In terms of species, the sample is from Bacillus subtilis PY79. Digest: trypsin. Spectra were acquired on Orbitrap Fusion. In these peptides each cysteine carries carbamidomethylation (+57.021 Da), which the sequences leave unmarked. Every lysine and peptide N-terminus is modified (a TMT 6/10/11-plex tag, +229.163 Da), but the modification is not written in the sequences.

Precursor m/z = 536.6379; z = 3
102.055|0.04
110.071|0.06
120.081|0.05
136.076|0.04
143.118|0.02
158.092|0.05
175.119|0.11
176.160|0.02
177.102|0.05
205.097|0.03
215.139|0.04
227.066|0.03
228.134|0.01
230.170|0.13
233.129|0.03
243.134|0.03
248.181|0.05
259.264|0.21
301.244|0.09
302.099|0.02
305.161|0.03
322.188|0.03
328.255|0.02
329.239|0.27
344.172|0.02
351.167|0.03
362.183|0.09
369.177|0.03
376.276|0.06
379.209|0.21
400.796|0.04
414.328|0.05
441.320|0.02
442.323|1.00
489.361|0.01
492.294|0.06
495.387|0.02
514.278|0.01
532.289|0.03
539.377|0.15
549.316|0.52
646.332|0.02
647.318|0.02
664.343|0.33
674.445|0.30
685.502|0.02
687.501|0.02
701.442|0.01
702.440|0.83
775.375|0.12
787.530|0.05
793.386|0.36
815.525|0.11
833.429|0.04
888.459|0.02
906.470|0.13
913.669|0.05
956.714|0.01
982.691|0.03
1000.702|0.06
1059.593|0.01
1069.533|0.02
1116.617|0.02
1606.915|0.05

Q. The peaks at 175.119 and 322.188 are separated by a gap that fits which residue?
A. Difference 147.069, in line with phenylalanine (F) (residue mass 147.068).

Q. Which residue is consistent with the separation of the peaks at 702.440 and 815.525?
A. The interval measures 113.085 and matches leucine or isoleucine (L/I), residue mass 113.084.

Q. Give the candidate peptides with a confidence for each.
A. VLPYLEN[Deamidated]GIGFR
Confidence in the match: firm

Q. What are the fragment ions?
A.
442.323	b2
702.440	b4
549.316	y5
793.386	y7
664.343	y6
674.445	a4
329.239	b1
379.209	y3
539.377	b3
230.170	whole tag
906.470	y8
775.375	y7-18
815.525	b5
175.119	y1
362.183	y3-17
301.244	a1
492.294	y4
120.081	F immonium
158.092	y1-17
787.530	a5
414.328	a2
177.102	int(GF-28)
102.055	E immonium
215.139	int(LE-28)
136.076	Y immonium
305.161	y2-17
532.289	y5-17
243.134	int(LE)
205.097	int(GF)
322.188	y2
1116.617	b8
302.099	int(EN[Deamidated]G)
1069.533	y9
888.459	y8-18
647.318	y6-17
228.134	int(GIG)
1059.593	b7

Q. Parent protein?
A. DNA-directed RNA polymerase subunit beta (rpoB, P37870), residues 318 to 329.